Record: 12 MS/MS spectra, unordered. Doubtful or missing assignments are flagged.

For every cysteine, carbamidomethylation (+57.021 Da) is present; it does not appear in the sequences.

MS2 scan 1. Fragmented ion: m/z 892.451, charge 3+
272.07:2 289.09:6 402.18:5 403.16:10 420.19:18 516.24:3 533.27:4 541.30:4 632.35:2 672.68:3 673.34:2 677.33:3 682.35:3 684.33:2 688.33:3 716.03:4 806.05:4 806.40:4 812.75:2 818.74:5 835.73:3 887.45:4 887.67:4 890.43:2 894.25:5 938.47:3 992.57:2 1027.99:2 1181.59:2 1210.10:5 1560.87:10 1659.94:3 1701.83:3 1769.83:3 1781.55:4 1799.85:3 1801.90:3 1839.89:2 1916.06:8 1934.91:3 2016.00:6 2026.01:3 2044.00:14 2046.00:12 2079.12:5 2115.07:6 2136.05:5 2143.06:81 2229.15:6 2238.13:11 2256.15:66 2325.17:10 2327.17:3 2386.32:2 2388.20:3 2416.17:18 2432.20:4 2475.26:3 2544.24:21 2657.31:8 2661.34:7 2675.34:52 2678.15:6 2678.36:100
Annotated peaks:
m/z 420.19: y3
m/z 533.27: y4
m/z 632.35: y5
m/z 1934.91: y16
m/z 1181.59: y20²⁺
m/z 2475.26: y21
m/z 541.30: b5
m/z 2044.00: b18
m/z 2143.06: b19
m/z 2256.15: b20
m/z 2416.17: b21
m/z 2544.24: b22
m/z 402.18: y3-H2O
m/z 403.16: y3-NH3
m/z 516.24: y4-NH3
m/z 890.43: y15-H2O²⁺
m/z 1839.89: b17-H2O
m/z 2238.13: b20-H2O
m/z 2016.00: a18
m/z 2115.07: a19
m/z 2388.20: a21
m/z 2675.34: p
m/z 289.09: internal-CQ
Rank 1: EAINILSHLPSHHYSTGWVLCQI - favoured

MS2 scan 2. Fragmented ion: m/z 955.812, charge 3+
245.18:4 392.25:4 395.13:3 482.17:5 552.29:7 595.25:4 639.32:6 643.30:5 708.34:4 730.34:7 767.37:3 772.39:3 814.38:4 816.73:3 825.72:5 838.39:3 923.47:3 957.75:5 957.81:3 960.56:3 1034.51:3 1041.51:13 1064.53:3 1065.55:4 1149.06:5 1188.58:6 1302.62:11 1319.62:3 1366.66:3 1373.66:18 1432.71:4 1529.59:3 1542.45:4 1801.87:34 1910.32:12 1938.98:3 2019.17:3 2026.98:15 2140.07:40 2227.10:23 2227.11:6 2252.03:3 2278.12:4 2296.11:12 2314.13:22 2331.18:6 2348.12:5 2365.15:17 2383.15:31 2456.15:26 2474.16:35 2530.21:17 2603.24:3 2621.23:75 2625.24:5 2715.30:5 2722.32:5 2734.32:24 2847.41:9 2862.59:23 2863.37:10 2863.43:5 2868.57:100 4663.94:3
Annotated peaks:
m/z 245.18: y2
m/z 392.25: y3
m/z 552.29: y4
m/z 639.32: y5
m/z 1064.53: y9
m/z 643.30: b5
m/z 730.34: b6
m/z 1041.51: b9
m/z 1188.58: b10
m/z 1302.62: b11
m/z 1373.66: b12
m/z 1801.87: b16
m/z 2026.98: b18
m/z 2140.07: b19
m/z 2227.10: b20
m/z 2314.13: b21
m/z 2474.16: b22
m/z 2621.23: b23
m/z 2734.32: b24
m/z 708.34: y6-H2O
m/z 814.38: b15-H2O²⁺
m/z 2296.11: b21-H2O
m/z 1149.06: b21-NH3²⁺
m/z 2456.15: b22-H2O
m/z 2603.24: b23-H2O
m/z 482.17: internal-SSCF
Rank 1: WFTHASPTLFNAGTNRPQLSSCFLL - secure
Chemical formula: C131H193N35O36S; Bond coverage: 14 of 24; Protein: Ribonucleoside-diphosphate reductase large subunit (Rrm1, P07742); Species: Mus musculus

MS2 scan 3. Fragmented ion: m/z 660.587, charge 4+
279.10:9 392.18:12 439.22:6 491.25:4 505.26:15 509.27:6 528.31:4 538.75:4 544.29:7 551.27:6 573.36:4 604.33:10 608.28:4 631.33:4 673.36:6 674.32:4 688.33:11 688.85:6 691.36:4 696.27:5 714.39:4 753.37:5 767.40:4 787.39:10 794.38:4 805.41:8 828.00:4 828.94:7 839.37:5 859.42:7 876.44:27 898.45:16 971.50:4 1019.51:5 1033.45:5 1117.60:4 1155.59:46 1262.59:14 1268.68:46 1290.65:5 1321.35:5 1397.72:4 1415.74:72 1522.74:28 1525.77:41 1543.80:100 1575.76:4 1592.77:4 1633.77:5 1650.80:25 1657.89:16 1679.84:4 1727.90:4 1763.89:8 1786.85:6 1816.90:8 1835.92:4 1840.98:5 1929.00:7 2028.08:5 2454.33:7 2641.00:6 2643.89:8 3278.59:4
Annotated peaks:
m/z 1262.59: y10
m/z 688.33: y11²⁺
m/z 1522.74: y12
m/z 1650.80: y13
m/z 1763.89: y14
m/z 279.10: b2
m/z 392.18: b3
m/z 505.26: b4
m/z 604.33: b5
m/z 691.36: b6
m/z 805.41: b7
m/z 876.44: b8
m/z 753.37: y12-NH3²⁺
m/z 1633.77: y13-NH3
m/z 1816.90: y15-H2O
m/z 673.36: b6-H2O
m/z 787.39: b7-H2O
m/z 859.42: b8-NH3
m/z 971.50: b9-H2O
Rank 1: YDLLVSNAIQFLASVCERP[Oxidation]HYK - outside chance / YDLLVSNAIQFLASVCERPH[Oxidation]YK - outside chance

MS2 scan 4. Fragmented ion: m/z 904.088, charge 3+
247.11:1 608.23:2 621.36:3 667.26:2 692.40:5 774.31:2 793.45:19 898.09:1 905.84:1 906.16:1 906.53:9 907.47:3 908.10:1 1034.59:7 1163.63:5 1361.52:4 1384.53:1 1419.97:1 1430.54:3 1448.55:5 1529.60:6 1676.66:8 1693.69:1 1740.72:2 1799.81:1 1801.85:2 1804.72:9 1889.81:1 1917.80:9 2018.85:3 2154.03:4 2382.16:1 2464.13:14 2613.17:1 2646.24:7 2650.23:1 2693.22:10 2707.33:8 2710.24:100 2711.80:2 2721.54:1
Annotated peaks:
m/z 621.36: y5
m/z 692.40: y6
m/z 793.45: y7
m/z 906.53: y8
m/z 1034.59: y9
m/z 1163.63: y10
m/z 2154.03: y18
m/z 1361.52: b10
m/z 1448.55: b11
m/z 774.31: b12²⁺
m/z 1676.66: b13
m/z 1804.72: b14
m/z 1917.80: b15
m/z 2018.85: b16
m/z 1430.54: b11-H2O
m/z 1529.60: b12-H2O
m/z 1889.81: a15
m/z 2710.24: p
Rank 1: VMYM[Dioxidation]DEEHFFSVEQITAM[Oxidation]LLTK - outside chance / VM[Dioxidation]YMDEEHFFSVEQITAM[Oxidation]LLTK - outside chance

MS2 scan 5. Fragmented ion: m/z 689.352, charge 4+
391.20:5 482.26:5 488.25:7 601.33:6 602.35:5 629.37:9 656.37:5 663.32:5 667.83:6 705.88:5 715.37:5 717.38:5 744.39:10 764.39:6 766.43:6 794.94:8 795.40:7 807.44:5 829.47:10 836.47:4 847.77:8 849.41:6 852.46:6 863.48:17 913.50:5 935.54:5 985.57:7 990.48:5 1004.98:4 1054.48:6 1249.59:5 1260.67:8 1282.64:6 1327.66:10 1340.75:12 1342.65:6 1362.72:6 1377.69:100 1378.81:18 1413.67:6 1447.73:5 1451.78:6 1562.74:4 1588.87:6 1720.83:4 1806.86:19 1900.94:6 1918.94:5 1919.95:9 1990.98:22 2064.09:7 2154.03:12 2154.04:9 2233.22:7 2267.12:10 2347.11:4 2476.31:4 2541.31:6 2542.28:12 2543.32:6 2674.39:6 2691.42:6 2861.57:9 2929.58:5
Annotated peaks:
m/z 482.26: y4
m/z 744.39: y6
m/z 1806.86: y17
m/z 1919.95: y18
m/z 1990.98: y19
m/z 2154.04: y20
m/z 2267.12: y21
m/z 488.25: b4
m/z 601.33: b5
m/z 764.39: b6
m/z 795.40: b14²⁺
m/z 1260.67: y12-H2O
m/z 1377.69: p²⁺
m/z 391.20: internal-IYN
Rank 1: PIYNLYAISCHSGILGGGHYVTYAK - favoured

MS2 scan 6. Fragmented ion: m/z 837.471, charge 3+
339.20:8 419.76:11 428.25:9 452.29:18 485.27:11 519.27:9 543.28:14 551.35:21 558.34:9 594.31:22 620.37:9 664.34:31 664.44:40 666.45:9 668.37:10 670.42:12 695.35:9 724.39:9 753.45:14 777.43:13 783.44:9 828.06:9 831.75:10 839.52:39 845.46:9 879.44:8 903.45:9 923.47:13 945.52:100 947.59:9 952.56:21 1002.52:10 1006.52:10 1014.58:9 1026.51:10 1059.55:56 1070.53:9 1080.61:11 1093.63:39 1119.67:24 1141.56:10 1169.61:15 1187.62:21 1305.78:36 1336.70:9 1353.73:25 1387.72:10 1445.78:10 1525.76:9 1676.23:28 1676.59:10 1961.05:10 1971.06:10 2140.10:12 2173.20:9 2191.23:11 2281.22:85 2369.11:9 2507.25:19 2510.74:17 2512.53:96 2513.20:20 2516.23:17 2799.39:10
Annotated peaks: no assignments
Rank 1: unassigned

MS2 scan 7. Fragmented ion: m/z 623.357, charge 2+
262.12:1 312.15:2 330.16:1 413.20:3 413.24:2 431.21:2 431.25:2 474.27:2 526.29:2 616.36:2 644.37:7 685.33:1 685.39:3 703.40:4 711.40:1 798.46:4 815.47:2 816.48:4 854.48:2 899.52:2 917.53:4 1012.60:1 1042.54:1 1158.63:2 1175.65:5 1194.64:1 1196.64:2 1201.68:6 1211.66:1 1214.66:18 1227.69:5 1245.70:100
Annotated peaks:
m/z 703.40: y5
m/z 816.48: y6
m/z 917.53: y7
m/z 685.39: y5-H2O
m/z 798.46: y6-H2O
m/z 899.52: y7-H2O
m/z 1012.60: y8-H2O
m/z 312.15: b3-NH3
m/z 413.20: b4-NH3
m/z 526.29: b5-NH3
m/z 1245.70: p
Rank 1: QSLTIRSWVR - probable
Chemical formula: C55H92N18O15; Bond coverage: 3 of 9; Protein: Protein MMS22-like (Mms22l, B1AUR6); Species: Mus musculus

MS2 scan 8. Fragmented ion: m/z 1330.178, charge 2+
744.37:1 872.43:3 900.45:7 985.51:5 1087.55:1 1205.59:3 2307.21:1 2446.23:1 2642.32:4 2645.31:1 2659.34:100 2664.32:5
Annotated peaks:
m/z 900.45: y8
m/z 2446.23: y23
m/z 744.37: b7
m/z 872.43: b8
m/z 985.51: b9
m/z 1205.59: b11
m/z 2307.21: b22
m/z 2659.34: p
Rank 1: NVASVCLQIGYPTVASVPHSIINGY - probable
Chemical formula: C119H187N31O36S; Bond coverage: 7 of 24; Protein: Large ribosomal subunit protein uL10 (Rplp0, P14869); Species: Mus musculus

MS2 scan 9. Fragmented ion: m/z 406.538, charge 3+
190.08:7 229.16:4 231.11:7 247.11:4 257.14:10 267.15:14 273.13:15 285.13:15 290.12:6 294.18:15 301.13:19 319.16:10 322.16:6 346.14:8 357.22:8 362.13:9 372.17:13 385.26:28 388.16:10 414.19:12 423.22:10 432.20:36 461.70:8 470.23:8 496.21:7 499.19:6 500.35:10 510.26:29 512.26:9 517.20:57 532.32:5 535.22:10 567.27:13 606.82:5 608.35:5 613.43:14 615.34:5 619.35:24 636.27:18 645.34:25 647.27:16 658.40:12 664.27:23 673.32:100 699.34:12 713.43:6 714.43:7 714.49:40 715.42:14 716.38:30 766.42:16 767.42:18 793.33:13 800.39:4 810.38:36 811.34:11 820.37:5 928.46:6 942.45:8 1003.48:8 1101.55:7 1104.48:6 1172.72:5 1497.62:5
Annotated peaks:
m/z 294.18: y2
m/z 423.22: y3
m/z 510.26: y4
m/z 673.32: y5
m/z 810.38: y6
m/z 388.16: internal-HYS
m/z 432.20: internal-FFH
m/z 517.20: internal-HYSE
Rank 1: IFFHYSEFK - secure
Chemical formula: C62H80N12O14; Bond coverage: 5 of 8; Protein: Cold shock domain-containing protein E1 (Csde1, Q91W50); Species: Mus musculus

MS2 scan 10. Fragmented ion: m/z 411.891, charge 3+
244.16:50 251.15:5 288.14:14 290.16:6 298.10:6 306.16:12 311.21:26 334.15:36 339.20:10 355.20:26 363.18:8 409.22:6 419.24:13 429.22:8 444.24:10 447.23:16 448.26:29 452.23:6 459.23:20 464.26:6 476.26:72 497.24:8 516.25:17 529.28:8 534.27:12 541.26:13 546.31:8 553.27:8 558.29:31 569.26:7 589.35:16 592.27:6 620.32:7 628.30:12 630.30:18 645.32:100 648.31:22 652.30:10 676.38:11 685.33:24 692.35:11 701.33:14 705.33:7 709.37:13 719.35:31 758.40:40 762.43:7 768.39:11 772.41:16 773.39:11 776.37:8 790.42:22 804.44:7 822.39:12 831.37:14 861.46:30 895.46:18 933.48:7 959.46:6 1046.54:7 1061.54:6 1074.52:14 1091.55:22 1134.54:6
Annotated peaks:
m/z 244.16: y2
m/z 444.24: y4
m/z 558.29: y5
m/z 645.32: y6
m/z 758.40: y7
m/z 895.46: y8
m/z 339.20: b4
m/z 476.26: b5
m/z 589.35: b6
m/z 676.38: b7
m/z 790.42: b8
m/z 861.46: b9
m/z 355.20: y3-H2O
m/z 541.26: y5-NH3
m/z 628.30: y6-NH3
m/z 772.41: b8-H2O
m/z 773.39: b8-NH3
m/z 311.21: a4
m/z 448.26: a5
m/z 762.43: a8
m/z 251.15: internal-HI
m/z 288.14: internal-S[Dehydrated]VH-H2O
m/z 306.16: internal-S[Dehydrated]VH
m/z 419.24: internal-IS[Dehydrated]VH
m/z 452.23: internal-HISN
Rank 1: GIS[Dehydrated]VHISNAEPK - probable
Chemical formula: C54H88N16O17; Bond coverage: 7 of 11; Protein: TAR DNA-binding protein 43 (Tardbp, Q921F2); Species: Mus musculus

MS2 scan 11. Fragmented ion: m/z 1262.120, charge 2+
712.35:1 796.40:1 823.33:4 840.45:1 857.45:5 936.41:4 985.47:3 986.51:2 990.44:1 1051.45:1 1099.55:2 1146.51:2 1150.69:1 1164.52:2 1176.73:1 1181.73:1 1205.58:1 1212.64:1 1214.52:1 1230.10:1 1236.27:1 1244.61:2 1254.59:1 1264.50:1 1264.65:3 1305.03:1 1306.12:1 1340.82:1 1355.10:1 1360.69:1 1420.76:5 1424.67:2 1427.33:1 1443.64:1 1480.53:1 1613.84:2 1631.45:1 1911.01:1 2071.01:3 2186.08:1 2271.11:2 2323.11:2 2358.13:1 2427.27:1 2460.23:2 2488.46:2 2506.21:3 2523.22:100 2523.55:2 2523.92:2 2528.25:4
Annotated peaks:
m/z 857.45: y8
m/z 1099.55: y10
m/z 1212.64: y11
m/z 2323.11: y20
m/z 1205.58: y21²⁺
m/z 823.33: b7
m/z 936.41: b8
m/z 1051.45: b9
m/z 1164.52: b10
m/z 1424.67: b12
m/z 2071.01: b18
m/z 2271.11: b20
m/z 2358.13: b21
m/z 1911.01: y17-H2O
m/z 1146.51: b10-H2O
m/z 2523.22: p
Rank 1: ISSCM[Oxidation]EVLDLFLNQPHAVLSSF - secure
Chemical formula: C112H175N27O35S2; Bond coverage: 12 of 21; Protein: Fatty acid synthase (Fasn, P19096); Species: Mus musculus

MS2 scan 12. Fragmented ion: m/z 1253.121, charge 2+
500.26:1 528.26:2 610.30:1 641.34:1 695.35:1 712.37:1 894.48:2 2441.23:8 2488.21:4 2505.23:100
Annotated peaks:
m/z 610.30: y4
m/z 528.26: b4
m/z 641.34: b5
m/z 712.37: b6
m/z 695.35: b6-NH3
m/z 894.48: b8-H2O
m/z 500.26: a4
m/z 2505.23: p
Rank 1: LNNWLATVTLGQAGM[Oxidation]HATYYHK - uncertain

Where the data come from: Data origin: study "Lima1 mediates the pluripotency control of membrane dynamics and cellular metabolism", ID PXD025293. This one is from Mus musculus. The peptides come from proteins digested with trypsin. Instrument for these spectra: timsTOF Pro. Peaks come from MaxQuant's processed lists, in which most multiply charged fragments are given as 1+.